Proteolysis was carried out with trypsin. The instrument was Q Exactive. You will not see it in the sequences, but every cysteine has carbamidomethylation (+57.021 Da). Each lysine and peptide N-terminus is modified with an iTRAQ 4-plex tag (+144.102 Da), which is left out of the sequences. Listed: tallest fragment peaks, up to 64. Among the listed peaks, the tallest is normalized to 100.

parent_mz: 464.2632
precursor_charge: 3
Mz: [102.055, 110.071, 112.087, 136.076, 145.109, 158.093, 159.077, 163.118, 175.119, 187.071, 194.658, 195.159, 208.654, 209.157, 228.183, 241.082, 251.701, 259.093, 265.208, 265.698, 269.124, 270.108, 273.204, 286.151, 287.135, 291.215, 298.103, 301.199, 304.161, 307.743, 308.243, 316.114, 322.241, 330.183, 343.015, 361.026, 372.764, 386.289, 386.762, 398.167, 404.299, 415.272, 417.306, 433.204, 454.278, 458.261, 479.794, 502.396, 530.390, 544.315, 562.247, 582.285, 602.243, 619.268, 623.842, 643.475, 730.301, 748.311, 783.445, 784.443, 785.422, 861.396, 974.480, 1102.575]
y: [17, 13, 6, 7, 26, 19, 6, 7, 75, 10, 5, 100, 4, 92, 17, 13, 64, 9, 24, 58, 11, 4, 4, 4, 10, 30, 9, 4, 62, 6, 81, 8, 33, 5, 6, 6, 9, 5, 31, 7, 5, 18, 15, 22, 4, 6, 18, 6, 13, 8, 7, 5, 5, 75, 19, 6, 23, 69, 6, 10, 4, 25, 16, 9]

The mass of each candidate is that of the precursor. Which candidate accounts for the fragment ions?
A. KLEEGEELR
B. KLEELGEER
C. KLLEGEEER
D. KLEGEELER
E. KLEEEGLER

KLLEGEEER, listed as C. The counts of b and y ions that match are 7 for A, 11 for B, 18 for C, 9 for D and 9 for E.

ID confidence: confident
Fragment annotation:
175.119 y1+
304.161 y2+
433.204 y3+
562.247 y4+
619.268 y5+
748.311 y6+
861.396 y7+
974.480 y8+
417.306 b1+
209.157 b1++
530.390 b2+
265.698 b2++
643.475 b3+
322.241 b3++
386.762 b4++
415.272 b5++
479.794 b6++
544.315 b7++
158.093 y1-NH3+
286.151 y2-H2O+
287.135 y2-NH3+
602.243 y5-NH3+
730.301 y6-H2O+
502.396 a2+
458.261 p-H2O+++
159.077 int(EG-CO)
187.071 int(EG)
241.082 int(EE-H2O)
259.093 int(EE)
298.103 int(EGE-H2O)
316.114 int(EGE)
102.055 imm(E)
112.087 imm(R-NH3)
145.109 cleaved tag